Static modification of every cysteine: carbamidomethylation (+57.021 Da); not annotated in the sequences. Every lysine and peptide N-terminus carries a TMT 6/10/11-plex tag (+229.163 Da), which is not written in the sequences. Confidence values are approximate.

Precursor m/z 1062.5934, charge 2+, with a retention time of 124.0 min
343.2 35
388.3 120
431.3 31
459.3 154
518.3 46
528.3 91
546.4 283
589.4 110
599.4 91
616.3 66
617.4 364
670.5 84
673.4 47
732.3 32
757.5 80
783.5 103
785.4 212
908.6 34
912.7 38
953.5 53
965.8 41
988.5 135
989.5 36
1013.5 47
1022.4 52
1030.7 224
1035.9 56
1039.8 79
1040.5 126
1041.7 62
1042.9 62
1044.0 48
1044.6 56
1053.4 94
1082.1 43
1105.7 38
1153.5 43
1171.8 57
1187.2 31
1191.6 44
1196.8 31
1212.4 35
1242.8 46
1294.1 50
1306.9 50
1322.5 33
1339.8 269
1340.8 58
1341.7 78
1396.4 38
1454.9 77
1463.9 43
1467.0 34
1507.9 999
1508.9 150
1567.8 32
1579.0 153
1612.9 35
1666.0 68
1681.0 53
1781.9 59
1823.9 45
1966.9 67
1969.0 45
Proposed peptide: ASASAPAPASATEILLTPAR
How sure: near certain, 99%
Other contenders: none in contention
Error: -3.1 ppm
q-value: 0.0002
Protein: Integral membrane protein 2C (ITM2C, Q9NQX7)
Position in protein: 21-40
Protein's organism: Homo sapiens
Residues the ladder does not order: P6-A7, T12-E13, P18-R20
Annotated peaks: y3 343.2 | b2 388.3 | a3 431.3 | b3 459.3 | a4 518.3 | b4-H2O 528.3 | b4 546.4 | a5 589.4 | b5-H2O 599.4 | b5 617.4 | y6 670.5 | a7 757.5 | y7 783.5 | b7 785.4 | b9 953.5 | y9 1013.5 | b10 1040.5 | p-H2O^2 1053.4 | y11 1171.8 | y12 1242.8 | y13 1339.8 | y13 iso1 1340.8 | b13 1341.7 | b14 1454.9 | y15 1507.9 | y15 iso1 1508.9 | b15 1567.8 | y16 1579.0 | y17 1666.0 | b16 1681.0 | b17 1781.9 | y19 1823.9

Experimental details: The material is from Homo sapiens. Digestion of the proteins employed trypsin. Instrument: Orbitrap Fusion; fragmentation: CID. Fragment tolerance: 0.5 m/z.